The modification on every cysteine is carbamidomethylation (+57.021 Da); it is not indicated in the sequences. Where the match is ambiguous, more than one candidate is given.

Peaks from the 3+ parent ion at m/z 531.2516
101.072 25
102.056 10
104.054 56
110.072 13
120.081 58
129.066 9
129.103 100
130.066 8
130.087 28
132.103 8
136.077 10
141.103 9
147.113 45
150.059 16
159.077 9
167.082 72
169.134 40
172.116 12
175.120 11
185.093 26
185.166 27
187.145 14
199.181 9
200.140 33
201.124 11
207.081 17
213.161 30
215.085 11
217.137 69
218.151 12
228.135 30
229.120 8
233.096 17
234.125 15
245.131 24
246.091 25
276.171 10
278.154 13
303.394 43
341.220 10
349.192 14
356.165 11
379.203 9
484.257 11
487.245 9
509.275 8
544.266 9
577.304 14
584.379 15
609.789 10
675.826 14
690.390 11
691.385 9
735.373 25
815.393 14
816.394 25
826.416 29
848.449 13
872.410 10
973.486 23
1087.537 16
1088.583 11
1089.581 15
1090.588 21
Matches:
- EMLMNFGDKFTMK (prob. 0.99)
Calculated monoisotopic mass: 1590.7244 Da; Precursor error: +5.4 ppm; Order taken from the database: E1-L3, G7-F10
Ions assigned: 102.056 a(1) | 104.054 M immonium | 120.081 F immonium | 129.103 y(1)-H2O | 130.087 y(1)-NH3 | 147.113 y(1) | 233.096 a(2) | 278.154 y(2) | 356.165 b(3)-H2O | 379.203 y(3) | 487.245 y(8)++ | 544.266 y(9)++ | 609.789 y(10)++ | 826.416 y(7) | 973.486 y(8) | 1087.537 y(9)

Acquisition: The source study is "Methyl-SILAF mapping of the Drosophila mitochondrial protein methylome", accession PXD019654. Organism(s): Drosophila melanogaster. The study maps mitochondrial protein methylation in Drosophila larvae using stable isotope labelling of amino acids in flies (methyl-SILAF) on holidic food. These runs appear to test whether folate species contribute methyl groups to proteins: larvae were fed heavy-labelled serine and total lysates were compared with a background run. The digesting enzyme was trypsin. MS2 fragmentation method: HCD.